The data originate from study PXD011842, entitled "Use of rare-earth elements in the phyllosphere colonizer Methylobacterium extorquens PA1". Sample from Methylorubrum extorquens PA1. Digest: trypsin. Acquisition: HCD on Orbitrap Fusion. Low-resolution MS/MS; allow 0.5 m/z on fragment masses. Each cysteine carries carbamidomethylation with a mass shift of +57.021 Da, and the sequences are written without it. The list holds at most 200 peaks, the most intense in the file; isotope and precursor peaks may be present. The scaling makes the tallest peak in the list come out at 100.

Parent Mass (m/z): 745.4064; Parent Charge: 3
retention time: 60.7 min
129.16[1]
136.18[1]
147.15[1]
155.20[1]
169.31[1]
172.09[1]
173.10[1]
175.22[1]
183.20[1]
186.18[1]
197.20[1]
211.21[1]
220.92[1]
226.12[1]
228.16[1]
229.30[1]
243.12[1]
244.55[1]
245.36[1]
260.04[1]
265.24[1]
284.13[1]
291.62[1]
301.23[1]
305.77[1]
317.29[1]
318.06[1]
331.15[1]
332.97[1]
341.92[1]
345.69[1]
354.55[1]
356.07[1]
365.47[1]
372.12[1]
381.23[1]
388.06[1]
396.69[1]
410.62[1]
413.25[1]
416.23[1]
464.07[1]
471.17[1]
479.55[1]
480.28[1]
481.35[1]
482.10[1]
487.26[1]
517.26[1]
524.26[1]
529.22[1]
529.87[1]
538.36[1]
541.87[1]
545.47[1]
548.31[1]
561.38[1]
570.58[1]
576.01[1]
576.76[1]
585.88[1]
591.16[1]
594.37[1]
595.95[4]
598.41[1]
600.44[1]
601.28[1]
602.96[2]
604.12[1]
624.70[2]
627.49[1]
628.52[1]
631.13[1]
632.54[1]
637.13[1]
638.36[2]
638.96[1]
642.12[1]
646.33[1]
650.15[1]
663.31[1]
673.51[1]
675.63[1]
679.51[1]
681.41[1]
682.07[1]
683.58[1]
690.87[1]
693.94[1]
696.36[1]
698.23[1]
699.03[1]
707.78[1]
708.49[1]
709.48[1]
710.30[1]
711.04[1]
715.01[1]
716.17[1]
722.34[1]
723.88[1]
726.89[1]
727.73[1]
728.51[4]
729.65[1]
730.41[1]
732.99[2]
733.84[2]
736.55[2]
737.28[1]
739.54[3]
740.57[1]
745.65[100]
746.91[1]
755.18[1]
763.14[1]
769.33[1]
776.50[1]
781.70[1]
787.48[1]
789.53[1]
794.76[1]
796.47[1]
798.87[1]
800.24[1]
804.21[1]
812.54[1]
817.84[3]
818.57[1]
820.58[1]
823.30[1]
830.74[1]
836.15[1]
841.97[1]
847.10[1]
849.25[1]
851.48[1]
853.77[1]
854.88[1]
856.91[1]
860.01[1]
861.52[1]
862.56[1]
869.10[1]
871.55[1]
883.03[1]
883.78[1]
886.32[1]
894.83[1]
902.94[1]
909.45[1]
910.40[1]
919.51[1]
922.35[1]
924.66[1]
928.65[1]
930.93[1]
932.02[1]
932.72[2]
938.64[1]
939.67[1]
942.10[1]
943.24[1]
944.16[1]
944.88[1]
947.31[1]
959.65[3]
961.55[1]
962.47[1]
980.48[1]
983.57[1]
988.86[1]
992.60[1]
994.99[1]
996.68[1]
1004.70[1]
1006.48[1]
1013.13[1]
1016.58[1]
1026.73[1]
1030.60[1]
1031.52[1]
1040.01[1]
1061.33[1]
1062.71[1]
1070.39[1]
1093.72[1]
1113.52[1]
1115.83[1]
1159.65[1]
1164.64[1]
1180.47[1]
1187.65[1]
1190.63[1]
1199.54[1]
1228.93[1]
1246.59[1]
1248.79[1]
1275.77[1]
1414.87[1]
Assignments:
y1+	175.22
y4+	416.23
y6+	600.44
y8+	862.56
y9+	959.65
y11+	1159.65
y12+	1246.59
y14+	1414.87
y19++	961.55
b7+	820.58
b10++	538.36
b11++	602.96
b12+	1275.77
b12++	638.36
b15++	817.84
b16++	853.77
b18++	938.64
p-H2O+++	739.54
Best hit: RRPAEPLPASEAPFDAIGLAR, 0.99
Chemical formula: C99H160N30O29; Error: +0.3 ppm